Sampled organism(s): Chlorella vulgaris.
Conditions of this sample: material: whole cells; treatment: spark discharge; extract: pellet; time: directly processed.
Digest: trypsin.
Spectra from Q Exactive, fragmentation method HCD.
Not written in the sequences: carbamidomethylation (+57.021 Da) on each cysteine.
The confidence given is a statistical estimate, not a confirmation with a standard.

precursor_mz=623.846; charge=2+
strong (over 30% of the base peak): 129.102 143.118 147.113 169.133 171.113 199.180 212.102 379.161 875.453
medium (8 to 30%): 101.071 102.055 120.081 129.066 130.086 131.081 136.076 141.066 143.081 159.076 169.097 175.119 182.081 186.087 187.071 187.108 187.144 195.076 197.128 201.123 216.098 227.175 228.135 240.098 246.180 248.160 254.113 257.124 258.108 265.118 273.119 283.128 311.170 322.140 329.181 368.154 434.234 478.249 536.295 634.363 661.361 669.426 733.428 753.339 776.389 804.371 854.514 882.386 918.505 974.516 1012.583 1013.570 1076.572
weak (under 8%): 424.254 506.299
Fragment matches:
  101.071 imm Q
  129.102 y1-H2O
  130.086 y1-NH3
  143.118 a2
  147.113 y1
  171.113 b2
  216.098 int GTG
  228.135 b3
  246.180 y2
  311.170 b4-H2O
  329.181 b4
  506.299 y4
  634.363 y5
  669.426 y6-CH4SO
  733.428 y6
  918.505 y8
  1012.583 y10-CH4SO
  1076.572 y10
Candidate sequences:
  AVGTGQVQM[Oxidation]IVK | firm, 99%
Modified residues: oxidation on M9 | Molecular formula: C53H95N15O17S | Intensity explained: 36% | Backbone bonds with an ion: 8 of 11 | From protein: MD-2-related lipid-recognition domain-containing protein (D9Q98_006966, A0A9D4YUH6) | Residues: 67-78 | Measured neutral mass: 1245.677 Da | Residues the ladder does not order: A1-V2, G5-Q6, M9-I10